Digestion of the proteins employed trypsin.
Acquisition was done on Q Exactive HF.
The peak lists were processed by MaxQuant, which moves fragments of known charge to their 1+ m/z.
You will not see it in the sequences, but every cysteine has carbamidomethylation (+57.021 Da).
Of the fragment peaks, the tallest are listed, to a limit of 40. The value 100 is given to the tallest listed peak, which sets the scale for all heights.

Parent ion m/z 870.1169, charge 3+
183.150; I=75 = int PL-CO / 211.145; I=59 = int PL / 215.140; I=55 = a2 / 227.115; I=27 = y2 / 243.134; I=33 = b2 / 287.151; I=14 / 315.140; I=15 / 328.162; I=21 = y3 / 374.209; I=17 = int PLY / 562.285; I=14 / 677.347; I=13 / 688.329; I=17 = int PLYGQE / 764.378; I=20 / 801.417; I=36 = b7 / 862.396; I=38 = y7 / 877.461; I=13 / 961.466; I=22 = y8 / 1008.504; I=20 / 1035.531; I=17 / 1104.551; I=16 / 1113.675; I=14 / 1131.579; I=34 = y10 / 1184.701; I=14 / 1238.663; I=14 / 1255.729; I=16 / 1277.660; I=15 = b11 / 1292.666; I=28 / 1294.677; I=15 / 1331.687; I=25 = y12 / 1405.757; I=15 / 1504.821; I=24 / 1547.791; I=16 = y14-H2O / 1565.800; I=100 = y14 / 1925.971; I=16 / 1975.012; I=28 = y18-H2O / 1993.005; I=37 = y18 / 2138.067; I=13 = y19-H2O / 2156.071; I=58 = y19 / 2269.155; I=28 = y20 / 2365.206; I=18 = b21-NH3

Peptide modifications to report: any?
No.

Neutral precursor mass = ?
2607.329 Da, obtained as 3 × (m/z − 1.00728).

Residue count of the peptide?
Residues: 23.

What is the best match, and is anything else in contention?
LEPLYGQELPHSLGLVYEELTAH (confident, 99%)

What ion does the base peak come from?
The ion y14 accounts for m/z 1565.800: the last 14 residues (PHSLGLVYEELTAH), charge 1+.